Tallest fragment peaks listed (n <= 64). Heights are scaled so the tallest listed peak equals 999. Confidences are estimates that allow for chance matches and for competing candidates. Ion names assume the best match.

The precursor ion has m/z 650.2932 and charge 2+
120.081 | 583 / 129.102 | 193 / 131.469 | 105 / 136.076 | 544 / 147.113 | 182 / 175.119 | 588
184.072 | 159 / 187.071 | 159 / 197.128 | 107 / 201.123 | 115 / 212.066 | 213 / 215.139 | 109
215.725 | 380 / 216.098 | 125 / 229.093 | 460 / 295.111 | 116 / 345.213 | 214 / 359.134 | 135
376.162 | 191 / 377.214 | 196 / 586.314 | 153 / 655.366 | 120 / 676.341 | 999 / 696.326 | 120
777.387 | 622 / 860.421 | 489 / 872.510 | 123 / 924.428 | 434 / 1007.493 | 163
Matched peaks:
120.081  Imm-F
175.119  y_1
212.066  b_2-NH3
229.093  b_2
295.111  int(FM[+15.9949])
359.134  b_3-NH3
376.162  b_3
676.341  y_5
777.387  y_6
860.421  y_7-CH4SO
924.428  y_7
1007.493  y_8-CH4SO
Leading candidate: NNFM[+15.9949]TPEQFR - very high
Modified residues: oxidation on M4
Molecular formula: C56H82N16O18S
Monoisotopic mass: 1298.5714 Da
Explained intensity: 62%
Observed mass: 1298.572 Da

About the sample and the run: Digestion was done with trypsin. The spectra were recorded on Q Exactive HF.